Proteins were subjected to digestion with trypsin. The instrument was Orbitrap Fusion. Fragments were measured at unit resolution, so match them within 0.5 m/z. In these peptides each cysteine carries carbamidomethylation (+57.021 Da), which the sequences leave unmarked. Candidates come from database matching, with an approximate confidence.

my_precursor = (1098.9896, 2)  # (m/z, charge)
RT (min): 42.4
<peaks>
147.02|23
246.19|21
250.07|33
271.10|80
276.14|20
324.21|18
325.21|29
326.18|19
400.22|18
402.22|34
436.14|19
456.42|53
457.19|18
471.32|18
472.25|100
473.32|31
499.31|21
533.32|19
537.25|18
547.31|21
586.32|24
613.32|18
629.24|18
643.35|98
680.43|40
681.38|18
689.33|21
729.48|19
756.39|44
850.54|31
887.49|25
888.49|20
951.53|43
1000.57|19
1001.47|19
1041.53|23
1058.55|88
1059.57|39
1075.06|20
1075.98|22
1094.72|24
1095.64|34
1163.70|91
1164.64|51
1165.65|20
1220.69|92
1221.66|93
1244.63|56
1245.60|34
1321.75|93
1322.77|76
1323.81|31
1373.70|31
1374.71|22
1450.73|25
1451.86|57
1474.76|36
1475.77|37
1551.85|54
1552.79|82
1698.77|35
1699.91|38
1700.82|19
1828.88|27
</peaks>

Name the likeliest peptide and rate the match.
NYDGSWTEWGNMIGNPVEK - 99%

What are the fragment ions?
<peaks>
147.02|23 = y1
246.19|21 = ?
250.07|33 = a2
271.10|80 = ?
276.14|20 = y2
324.21|18 = ?
325.21|29 = ?
326.18|19 = ?
400.22|18 = ?
402.22|34 = ?
436.14|19 = ?
456.42|53 = ?
457.19|18 = ?
471.32|18 = ?
472.25|100 = y4
473.32|31 = y4 13C
499.31|21 = ?
533.32|19 = ?
537.25|18 = b5
547.31|21 = ?
586.32|24 = y5
613.32|18 = ?
629.24|18 = ?
643.35|98 = y6
680.43|40 = ?
681.38|18 = ?
689.33|21 = ?
729.48|19 = ?
756.39|44 = y7
850.54|31 = ?
887.49|25 = y8
888.49|20 = ?
951.53|43 = ?
1000.57|19 = ?
1001.47|19 = ?
1041.53|23 = y10-NH3
1058.55|88 = y10
1059.57|39 = y10 13C
1075.06|20 = ?
1075.98|22 = ?
1094.72|24 = ?
1095.64|34 = ?
1163.70|91 = ?
1164.64|51 = ?
1165.65|20 = ?
1220.69|92 = ?
1221.66|93 = ?
1244.63|56 = y11
1245.60|34 = y11 13C
1321.75|93 = ?
1322.77|76 = ?
1323.81|31 = ?
1373.70|31 = y12
1374.71|22 = y12 13C
1450.73|25 = ?
1451.86|57 = ?
1474.76|36 = y13
1475.77|37 = y13 13C
1551.85|54 = ?
1552.79|82 = ?
1698.77|35 = ?
1699.91|38 = ?
1700.82|19 = ?
1828.88|27 = ?
</peaks>

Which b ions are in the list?
b5.